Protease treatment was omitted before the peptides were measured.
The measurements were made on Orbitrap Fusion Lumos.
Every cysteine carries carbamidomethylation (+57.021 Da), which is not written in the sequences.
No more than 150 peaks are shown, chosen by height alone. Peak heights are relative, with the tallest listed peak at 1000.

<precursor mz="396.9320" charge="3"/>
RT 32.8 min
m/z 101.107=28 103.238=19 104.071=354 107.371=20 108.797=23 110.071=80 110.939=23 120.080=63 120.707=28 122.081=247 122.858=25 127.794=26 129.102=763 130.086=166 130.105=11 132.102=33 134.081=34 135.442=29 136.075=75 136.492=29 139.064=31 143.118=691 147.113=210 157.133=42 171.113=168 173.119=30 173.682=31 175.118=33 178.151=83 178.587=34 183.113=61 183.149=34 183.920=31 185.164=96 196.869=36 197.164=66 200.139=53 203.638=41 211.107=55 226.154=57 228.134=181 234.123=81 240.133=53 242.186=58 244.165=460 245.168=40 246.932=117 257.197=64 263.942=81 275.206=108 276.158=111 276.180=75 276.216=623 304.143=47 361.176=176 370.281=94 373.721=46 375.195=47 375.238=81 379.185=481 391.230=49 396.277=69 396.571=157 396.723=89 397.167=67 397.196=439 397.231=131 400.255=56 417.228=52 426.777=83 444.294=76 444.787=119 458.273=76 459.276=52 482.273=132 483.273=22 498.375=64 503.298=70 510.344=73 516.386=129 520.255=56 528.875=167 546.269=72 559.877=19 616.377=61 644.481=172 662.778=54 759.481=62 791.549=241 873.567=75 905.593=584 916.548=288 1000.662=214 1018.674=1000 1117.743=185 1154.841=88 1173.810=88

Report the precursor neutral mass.
That works out to 1187.774 Da: (m/z − 1.00728) × 3.

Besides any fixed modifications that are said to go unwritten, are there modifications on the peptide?
No modification to report.

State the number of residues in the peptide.
Number of residues: 10.

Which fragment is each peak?
147.113 y(1) | 275.206 y(2) | 516.386 y(4) | 644.481 y(5) | 791.549 y(6) | 905.593 y(7) | 1018.674 y(8) | 1117.743 y(9) | 171.113 b(2) | 129.102 y(1)-H2O | 130.086 y(1)-NH3 | 257.197 y(2)-H2O | 498.375 y(4)-H2O | 444.787 y(7)-NH3++ | 143.118 a(2) | 370.281 KLK internal | 503.298 LNFK internal | 101.107 imm. K | 120.080 imm. F | 130.105 y(1)-H2O isotope

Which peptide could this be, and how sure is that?
  AVLNFKLKKK 99%

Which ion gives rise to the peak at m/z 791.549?
The annotation at m/z 791.549 is y(6), which stands for the last 6 residues (FKLKKK), charge 1+.

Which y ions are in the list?
y1, y2, y4, y5, y6, y7, y8 and y9.